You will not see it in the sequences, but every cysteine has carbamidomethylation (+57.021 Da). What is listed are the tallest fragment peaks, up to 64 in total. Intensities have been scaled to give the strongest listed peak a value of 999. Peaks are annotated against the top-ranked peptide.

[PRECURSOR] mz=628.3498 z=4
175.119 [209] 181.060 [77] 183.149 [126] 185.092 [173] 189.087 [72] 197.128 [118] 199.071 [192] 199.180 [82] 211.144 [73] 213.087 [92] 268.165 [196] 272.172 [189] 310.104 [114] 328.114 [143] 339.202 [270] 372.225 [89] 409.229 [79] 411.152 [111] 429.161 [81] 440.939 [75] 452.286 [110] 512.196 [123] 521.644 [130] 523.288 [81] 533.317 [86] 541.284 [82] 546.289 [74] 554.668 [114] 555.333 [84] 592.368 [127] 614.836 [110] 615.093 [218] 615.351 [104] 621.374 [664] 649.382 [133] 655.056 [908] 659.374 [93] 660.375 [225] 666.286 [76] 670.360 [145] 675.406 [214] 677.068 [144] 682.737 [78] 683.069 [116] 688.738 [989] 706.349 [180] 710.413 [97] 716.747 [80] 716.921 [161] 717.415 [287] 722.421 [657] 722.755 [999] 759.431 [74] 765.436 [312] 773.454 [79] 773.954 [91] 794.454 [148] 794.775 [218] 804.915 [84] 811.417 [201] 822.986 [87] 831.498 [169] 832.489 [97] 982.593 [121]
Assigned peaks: y1 +R = 175.119; y11^3 = 440.939; y13^3 +LE = 521.644; y14^2 +V = 831.498; y14^3 = 554.668; y15^3 +L = 592.368; y16^3 +S = 621.374; y17^3 +T = 655.056; y18^3 +T = 688.738; y19^3 +T = 722.421; y20^3 +E = 765.436; y13-17^2 = 773.454; y14-17^2 = 822.986; b2-18 = 199.071; b3-18 = 328.114; b4-18 = 429.161; a2 = 189.087; y19^3 M+1 = 722.755; y13-17^2 M+1 = 773.954
Possible identities: {"ESETTTSLVLERSLNRVHLLGR": "very strong, 99%"}
Calculated mass: 2509.3612 Da
Bond coverage: 10 of 21
Protein: Single-stranded DNA-binding protein, mitochondrial (SSBP1, Q04837)
Taxon: Homo sapiens
Neutral mass: 2509.370 Da
Order not shown by the fragments: E1-S2, L10-E11, R12-G21

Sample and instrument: The sample under study is from Homo sapiens. The sample: strain: SNU175. The fragments were produced by HCD.